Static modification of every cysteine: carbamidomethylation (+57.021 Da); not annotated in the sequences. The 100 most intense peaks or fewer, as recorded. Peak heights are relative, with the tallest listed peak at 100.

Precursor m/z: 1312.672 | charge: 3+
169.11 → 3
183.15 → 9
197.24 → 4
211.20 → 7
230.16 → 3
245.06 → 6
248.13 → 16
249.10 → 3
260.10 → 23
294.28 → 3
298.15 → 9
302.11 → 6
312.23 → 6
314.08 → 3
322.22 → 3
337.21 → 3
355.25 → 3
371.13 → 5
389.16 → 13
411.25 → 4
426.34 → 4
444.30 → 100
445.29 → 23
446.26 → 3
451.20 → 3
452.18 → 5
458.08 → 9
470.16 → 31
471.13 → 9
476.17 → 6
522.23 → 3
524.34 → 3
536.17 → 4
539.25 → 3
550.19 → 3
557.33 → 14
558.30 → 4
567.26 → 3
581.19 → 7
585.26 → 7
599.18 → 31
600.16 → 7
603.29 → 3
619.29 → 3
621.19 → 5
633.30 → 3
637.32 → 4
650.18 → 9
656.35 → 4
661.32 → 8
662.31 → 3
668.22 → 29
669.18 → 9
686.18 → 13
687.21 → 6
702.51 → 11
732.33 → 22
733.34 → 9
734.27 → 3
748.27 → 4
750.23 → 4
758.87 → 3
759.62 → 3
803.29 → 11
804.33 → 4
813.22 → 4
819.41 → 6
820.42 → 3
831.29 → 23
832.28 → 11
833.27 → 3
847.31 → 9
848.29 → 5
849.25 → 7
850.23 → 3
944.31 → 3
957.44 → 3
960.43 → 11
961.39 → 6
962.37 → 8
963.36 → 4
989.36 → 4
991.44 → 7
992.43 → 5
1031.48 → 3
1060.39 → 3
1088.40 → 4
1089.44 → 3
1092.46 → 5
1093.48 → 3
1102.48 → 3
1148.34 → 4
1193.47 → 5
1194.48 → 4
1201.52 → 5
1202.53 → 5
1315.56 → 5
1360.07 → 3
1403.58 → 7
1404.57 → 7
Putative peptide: [Gln->pyro-Glu]-QVSGDESYLDAAPLAELHAPAGMILPITTGDYVIPVTK (prob. 99%)
Mods: cyclisation to pyroglutamate on the N-terminus | Measured neutral mass: 3934.994 Da
Peak annotations:
248.13 y2 +TK
444.30 y4 +PV
557.33 y5 +I
656.35 y6 +V
819.41 y7 +Y
991.44 y9 +GD
1092.46 y10 +T
702.51 y13^2 +PIT
732.33 y21^3
211.20 b2 +[Gln->pyro-Glu]-QV
298.15 b3 +S
355.25 b4 +G
470.16 b5 +D
599.18 b6 +E
686.18 b7 +S
849.25 b8 +Y
962.37 b9 +L
230.16 y2-H2O
452.18 b5-H2O
581.19 b6-H2O
668.22 b7-H2O
831.29 b8-H2O
183.15 a2
445.29 y4 iso1
471.13 b5 iso1
558.30 y5 iso1
600.16 b6 iso1
687.21 b7 iso1
820.42 y7 iso1
850.23 b8 iso1
963.36 b9 iso1
992.43 y9 iso1
1093.48 y10 iso1

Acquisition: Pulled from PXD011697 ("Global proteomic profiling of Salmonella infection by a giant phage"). Sampled organism(s): Salmonella phage SPN3US. The sample: material: cells; medium: M9CA medium with glucose. The proteins underwent trypsin digestion. Mass spectrometer: Orbitrap Fusion Lumos. Fragments were measured at unit resolution, so match them within 0.5 m/z.